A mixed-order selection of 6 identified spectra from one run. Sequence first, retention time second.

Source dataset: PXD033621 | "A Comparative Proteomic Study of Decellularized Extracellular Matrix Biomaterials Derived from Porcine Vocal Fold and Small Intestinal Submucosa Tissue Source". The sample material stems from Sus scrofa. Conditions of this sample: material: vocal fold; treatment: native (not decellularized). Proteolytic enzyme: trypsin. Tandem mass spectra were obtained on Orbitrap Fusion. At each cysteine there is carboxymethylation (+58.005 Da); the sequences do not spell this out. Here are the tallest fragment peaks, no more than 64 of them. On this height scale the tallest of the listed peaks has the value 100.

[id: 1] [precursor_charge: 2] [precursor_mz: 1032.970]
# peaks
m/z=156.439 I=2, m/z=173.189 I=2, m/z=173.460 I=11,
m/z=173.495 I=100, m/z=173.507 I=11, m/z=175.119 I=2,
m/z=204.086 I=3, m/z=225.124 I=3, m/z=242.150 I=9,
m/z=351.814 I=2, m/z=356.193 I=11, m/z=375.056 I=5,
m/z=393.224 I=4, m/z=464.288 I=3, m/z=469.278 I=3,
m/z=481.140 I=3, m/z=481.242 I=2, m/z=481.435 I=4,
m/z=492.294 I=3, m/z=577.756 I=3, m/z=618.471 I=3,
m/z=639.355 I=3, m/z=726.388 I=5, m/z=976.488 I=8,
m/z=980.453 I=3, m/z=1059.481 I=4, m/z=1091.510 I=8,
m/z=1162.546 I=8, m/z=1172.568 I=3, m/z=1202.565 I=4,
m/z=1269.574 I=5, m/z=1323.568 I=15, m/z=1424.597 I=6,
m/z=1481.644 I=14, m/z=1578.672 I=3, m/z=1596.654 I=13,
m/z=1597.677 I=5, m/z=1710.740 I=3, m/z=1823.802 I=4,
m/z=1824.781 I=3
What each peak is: 175.119 = y(1) +R | 393.224 = y(3) +FA | 492.294 = y(4) +V | 639.355 = y(5) +F | 726.388 = y(6) +S | 976.488 = y(8) +SY | 1091.510 = y(9) +D | 1162.546 = y(10) +A | 1323.568 = y(11) +C | 1424.597 = y(12) +T | 1481.644 = y(13) +G | 1596.654 = y(14) +D | 1823.802 = y(16) +NL | 242.150 = b(2) +LQ | 356.193 = b(3) +N | 469.278 = b(4) +L | 1578.672 = y(14)-H2O | 225.124 = b(2)-NH3 | 481.242 = SFVF internal
First choice: LQNLDGTCADSYSFVFAR
Chance of being right: 0.99
Also possible: none close
Retention time: 101.8 min

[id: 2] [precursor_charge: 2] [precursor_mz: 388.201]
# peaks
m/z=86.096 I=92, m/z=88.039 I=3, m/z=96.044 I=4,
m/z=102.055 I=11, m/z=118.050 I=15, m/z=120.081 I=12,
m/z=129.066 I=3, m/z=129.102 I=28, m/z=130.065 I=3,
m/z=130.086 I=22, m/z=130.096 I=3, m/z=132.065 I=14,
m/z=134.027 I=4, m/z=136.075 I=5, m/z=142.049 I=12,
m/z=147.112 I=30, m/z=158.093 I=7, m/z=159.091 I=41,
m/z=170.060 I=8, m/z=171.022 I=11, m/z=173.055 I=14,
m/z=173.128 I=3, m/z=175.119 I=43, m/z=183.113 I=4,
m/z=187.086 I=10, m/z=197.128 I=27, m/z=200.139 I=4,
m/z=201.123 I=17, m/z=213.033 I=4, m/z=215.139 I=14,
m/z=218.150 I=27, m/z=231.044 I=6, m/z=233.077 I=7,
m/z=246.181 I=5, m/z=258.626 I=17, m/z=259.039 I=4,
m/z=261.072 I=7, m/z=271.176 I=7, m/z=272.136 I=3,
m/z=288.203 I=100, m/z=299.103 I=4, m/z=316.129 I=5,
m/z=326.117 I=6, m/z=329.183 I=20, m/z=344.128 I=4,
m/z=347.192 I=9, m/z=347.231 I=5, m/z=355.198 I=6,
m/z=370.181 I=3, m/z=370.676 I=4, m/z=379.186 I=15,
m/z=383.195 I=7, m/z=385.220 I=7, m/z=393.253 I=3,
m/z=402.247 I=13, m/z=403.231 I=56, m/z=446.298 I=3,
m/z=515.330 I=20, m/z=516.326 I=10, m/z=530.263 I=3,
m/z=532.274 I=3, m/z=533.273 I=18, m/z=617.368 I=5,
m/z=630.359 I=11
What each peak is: 175.119 = y(1) +R | 288.203 = y(2) +L | 403.231 = y(3) +D | 532.274 = y(4) +E | 158.093 = y(1)-NH3 | 271.176 = y(2)-NH3 | 385.220 = y(3)-H2O | 86.096 = imm. L/I | 88.039 = imm. D | 102.055 = imm. E
First choice: SVGEDLR
Chance of being right: 0.90
Also possible: none close
Retention time: 34.4 min

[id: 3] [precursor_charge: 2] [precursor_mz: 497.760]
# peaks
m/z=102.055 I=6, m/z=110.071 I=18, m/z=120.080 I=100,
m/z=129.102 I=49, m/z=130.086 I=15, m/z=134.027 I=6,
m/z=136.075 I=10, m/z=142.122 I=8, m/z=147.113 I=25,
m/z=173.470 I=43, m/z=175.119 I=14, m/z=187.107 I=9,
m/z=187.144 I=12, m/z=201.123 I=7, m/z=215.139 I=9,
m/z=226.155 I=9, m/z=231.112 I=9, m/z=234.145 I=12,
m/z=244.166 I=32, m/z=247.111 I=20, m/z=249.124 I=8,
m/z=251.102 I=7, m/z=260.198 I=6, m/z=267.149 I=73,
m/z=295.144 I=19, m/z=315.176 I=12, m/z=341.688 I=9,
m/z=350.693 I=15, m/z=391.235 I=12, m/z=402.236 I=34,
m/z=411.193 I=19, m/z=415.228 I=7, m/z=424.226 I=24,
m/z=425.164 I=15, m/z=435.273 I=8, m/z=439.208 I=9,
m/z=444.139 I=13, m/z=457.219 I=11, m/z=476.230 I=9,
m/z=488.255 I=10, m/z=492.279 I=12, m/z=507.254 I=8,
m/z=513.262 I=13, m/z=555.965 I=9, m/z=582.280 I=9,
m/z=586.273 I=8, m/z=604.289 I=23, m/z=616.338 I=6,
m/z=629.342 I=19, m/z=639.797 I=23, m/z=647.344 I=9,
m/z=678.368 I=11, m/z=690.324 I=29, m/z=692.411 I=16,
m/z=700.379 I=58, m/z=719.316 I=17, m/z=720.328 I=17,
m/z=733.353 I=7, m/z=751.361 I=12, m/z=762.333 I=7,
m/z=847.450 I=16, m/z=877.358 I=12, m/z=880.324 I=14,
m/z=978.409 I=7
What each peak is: 147.113 = y(1) +K | 244.166 = y(2) +P | 391.235 = y(3) +F | 492.279 = y(4) +T | 629.342 = y(5) +H | 315.176 = y(5)²⁺ | 700.379 = y(6) +A | 350.693 = y(6)²⁺ | 847.450 = y(7) +F | 424.226 = y(7)²⁺ | 295.144 = b(2) +FF | 604.289 = b(5) +AHT | 751.361 = b(6) +F | 129.102 = y(1)-H2O | 130.086 = y(1)-NH3 | 226.155 = y(2)-H2O | 341.688 = y(6)-H2O²⁺ | 415.228 = y(7)-H2O²⁺ | 586.273 = b(5)-H2O | 733.353 = b(6)-H2O | 267.149 = a(2) | 231.112 = TF-H2O internal | 249.124 = TF internal | 457.219 = FAHT internal | 110.071 = imm. H | 120.080 = imm. F
First choice: FFAHTFPK
Chance of being right: 0.99
Also possible: none close
Retention time: 37.1 min

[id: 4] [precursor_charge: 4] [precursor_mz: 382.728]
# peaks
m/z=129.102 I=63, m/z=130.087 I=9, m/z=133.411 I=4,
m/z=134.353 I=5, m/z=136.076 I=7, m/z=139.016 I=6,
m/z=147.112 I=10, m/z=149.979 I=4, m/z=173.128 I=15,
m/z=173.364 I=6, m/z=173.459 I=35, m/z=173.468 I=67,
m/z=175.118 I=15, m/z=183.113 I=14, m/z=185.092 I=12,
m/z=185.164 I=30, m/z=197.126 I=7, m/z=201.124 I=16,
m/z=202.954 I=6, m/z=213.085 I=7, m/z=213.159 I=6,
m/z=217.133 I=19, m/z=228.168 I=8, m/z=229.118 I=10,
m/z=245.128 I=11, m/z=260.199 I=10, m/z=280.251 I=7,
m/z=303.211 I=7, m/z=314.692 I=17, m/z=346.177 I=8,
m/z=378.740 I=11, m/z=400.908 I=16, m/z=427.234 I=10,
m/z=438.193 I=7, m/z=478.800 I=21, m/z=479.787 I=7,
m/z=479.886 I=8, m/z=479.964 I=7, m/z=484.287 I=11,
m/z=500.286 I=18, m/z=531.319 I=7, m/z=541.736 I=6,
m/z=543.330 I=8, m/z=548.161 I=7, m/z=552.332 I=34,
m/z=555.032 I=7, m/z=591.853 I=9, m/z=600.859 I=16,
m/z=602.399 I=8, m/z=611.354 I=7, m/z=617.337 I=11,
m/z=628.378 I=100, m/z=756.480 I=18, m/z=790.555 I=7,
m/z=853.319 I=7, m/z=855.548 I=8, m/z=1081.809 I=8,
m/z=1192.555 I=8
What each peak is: 147.112 = y(1) +K | 303.211 = y(2) +R | 531.319 = y(4) +LD | 628.378 = y(5) +P | 314.692 = y(5)²⁺ | 756.480 = y(6) +K | 378.740 = y(6)²⁺ | 855.548 = y(7) +V | 478.800 = y(8)²⁺ +T | 552.332 = y(9)²⁺ +F | 600.859 = y(10)²⁺ +P | 400.908 = y(10)³⁺ | 213.159 = b(2) +VL | 129.102 = y(1)-H2O | 130.087 = y(1)-NH3 | 611.354 = y(5)-NH3 | 543.330 = y(9)-H2O²⁺ | 591.853 = y(10)-H2O²⁺ | 185.164 = a(2) | 173.128 = TV-CO internal | 183.113 = TV-H2O internal | 185.092 = DP-CO internal | 201.124 = TV internal | 213.085 = DP internal | 217.133 = PF-CO internal | 228.168 = VK internal | 229.118 = LD internal | 245.128 = PF internal | 346.177 = PFT internal
First choice: VLDPFTVKPLDRK
Chance of being right: 0.99
Also possible: none close
Retention time: 56.2 min

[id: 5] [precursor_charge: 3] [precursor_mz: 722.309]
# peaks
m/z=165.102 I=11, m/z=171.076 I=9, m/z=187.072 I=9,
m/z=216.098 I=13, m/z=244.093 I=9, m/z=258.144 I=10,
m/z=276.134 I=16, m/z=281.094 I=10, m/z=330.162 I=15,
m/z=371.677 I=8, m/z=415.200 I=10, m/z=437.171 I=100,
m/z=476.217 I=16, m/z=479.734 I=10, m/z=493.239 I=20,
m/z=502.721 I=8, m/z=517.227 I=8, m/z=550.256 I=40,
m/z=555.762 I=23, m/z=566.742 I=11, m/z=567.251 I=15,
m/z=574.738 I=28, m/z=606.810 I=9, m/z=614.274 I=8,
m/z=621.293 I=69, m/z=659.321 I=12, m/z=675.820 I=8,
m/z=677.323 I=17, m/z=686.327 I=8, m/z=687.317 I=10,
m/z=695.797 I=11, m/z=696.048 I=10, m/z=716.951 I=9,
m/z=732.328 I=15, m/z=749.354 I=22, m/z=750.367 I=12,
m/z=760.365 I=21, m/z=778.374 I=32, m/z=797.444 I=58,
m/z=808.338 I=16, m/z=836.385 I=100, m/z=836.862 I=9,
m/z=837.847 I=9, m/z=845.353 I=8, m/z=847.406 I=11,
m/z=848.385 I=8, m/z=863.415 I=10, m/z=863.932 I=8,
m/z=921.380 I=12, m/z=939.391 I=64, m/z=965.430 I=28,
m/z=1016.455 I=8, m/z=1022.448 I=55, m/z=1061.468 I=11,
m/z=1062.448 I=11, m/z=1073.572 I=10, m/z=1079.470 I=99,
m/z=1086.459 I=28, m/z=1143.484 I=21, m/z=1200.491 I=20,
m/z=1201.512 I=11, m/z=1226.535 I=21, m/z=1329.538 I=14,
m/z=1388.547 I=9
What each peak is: 437.171 = y(3) +CEK | 550.256 = y(4) +I | 621.293 = y(5) +A | 749.354 = y(6) +Q | 836.385 = y(7) +S | 965.430 = y(8) +E | 1022.448 = y(9) +G | 1079.470 = y(10) +G | 1226.535 = y(11) +F | 493.239 = b(4) | 677.323 = b(6) +PS | 778.374 = b(7) +T | 939.391 = b(8) +C | 1086.459 = b(9) +F | 1143.484 = b(10) +G | 1200.491 = b(11) +G | 1329.538 = b(12) +E | 808.338 = b(15)²⁺ +SQA | 258.144 = y(2)-H2O | 732.328 = y(6)-NH3 | 502.721 = y(9)-H2O²⁺ | 1061.468 = y(10)-H2O | 1062.448 = y(10)-NH3 | 476.217 = b(4)-NH3 | 659.321 = b(6)-H2O | 330.162 = b(6)-H2O²⁺ | 760.365 = b(7)-H2O | 921.380 = b(8)-H2O | 187.072 = GE internal | 216.098 = SQ internal | 244.093 = GGE internal
First choice: KYSNPSTCFGGESQAICEK
Chance of being right: 0.99
Also possible: none close
Retention time: 45.2 min

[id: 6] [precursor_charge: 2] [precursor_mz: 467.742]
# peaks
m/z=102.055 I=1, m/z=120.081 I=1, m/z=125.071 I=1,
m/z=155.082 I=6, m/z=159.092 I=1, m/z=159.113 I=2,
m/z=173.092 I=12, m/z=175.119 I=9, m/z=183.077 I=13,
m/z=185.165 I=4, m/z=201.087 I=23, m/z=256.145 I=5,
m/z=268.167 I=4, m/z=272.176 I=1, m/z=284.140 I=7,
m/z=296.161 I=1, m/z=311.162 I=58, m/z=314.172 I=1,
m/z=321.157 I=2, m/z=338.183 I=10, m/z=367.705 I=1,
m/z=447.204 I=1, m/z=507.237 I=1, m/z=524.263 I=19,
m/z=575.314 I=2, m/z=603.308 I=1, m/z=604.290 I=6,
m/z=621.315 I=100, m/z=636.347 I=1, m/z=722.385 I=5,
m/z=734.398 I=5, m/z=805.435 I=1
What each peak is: 175.119 = y(1) +R | 338.183 = y(2) +Y | 524.263 = y(3) +W | 621.315 = y(4) +P | 311.162 = y(4)²⁺ | 734.398 = y(5) +I | 367.705 = y(5)²⁺ | 805.435 = y(6) +A | 201.087 = b(2) +EA | 314.172 = b(3) +I | 321.157 = y(2)-NH3 | 507.237 = y(3)-NH3 | 603.308 = y(4)-H2O | 604.290 = y(4)-NH3 | 183.077 = b(2)-H2O | 296.161 = b(3)-H2O | 102.055 = a(1) | 173.092 = a(2) | 256.145 = PW-CO internal | 284.140 = PW internal | 447.204 = PWY internal | 159.092 = imm. W
First choice: EAIPWYR
Chance of being right: 0.99
Also possible: none close
Retention time: 60.6 min